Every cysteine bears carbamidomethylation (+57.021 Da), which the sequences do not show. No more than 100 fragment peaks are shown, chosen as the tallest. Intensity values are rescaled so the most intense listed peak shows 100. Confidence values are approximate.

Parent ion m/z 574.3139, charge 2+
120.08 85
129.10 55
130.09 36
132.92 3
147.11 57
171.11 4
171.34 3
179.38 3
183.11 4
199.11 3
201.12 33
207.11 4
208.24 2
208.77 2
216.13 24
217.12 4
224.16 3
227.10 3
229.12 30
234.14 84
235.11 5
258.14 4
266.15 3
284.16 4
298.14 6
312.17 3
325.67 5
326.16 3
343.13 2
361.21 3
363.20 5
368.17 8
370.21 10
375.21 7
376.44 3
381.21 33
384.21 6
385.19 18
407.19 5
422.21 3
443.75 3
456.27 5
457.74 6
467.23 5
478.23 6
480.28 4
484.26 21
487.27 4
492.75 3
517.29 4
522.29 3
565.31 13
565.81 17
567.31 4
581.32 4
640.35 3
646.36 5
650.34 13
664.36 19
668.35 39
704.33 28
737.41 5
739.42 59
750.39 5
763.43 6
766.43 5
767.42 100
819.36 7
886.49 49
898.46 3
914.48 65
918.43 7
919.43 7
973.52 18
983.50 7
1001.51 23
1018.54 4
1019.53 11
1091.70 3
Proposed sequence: NNRVPSVFSK
Posterior probability: 99%
Also possible: none in contention
Molecular formula: C50H82N16O15
Calculated mass: 1146.6146 Da
Precursor mass error: -1.1 ppm
Explained intensity: 80%
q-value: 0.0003
Protein match: Small ribosomal subunit protein uS4 (LOC113502023, A0A7E5WFJ6)
Measured neutral mass: 1146.613 Da
Stretches of unproven order: N2-R3
Fragment annotation: 120.08: imm F, 129.10: y(1)-H2O, 130.09: y(1)-NH3, 147.11: y(1), 207.11: int(FS-CO), 216.13: y(2)-H2O, 217.12: y(2)-NH3, 234.14: y(2), 235.11: int(FS), 284.16: y(5)^2, 325.67: b(6)-H2O^2, 326.16: b(6)-NH3^2, 363.20: y(3)-H2O, 368.17: b(3)-NH3, 375.21: b(7)-H2O^2, 381.21: y(3), 384.21: b(7)^2, 385.19: b(3), 456.27: a(4), 457.74: b(8)^2, 467.23: b(4)-NH3, 480.28: y(4), 484.26: b(4), 492.75: b(9)-NH3^2, 517.29: y(9)^2, 565.31: p-H2O^2, 565.81: p-NH3^2, 567.31: y(5), 581.32: b(5), 640.35: a(6), 646.36: y(6)-H2O, 650.34: b(6)-H2O, 664.36: y(6), 668.35: b(6), 739.42: a(7), 750.39: b(7)-NH3, 763.43: y(7), 767.42: b(7), 886.49: a(8), 914.48: b(8), 973.52: a(9), 983.50: b(9)-H2O, 1001.51: b(9)

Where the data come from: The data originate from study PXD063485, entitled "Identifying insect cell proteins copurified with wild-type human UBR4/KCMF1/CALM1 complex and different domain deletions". This sample is of Trichoplusia ni origin. Sample conditions: strain: High Five cells; material: purified recombinant human UBR4/KCMF1/CALM1 complex with copurified insect proteins; extract: HisTrap affinity and size-exclusion purification. The protease used was trypsin. Fragmentation was carried out by HCD, with Orbitrap Exploris 480 as the instrument.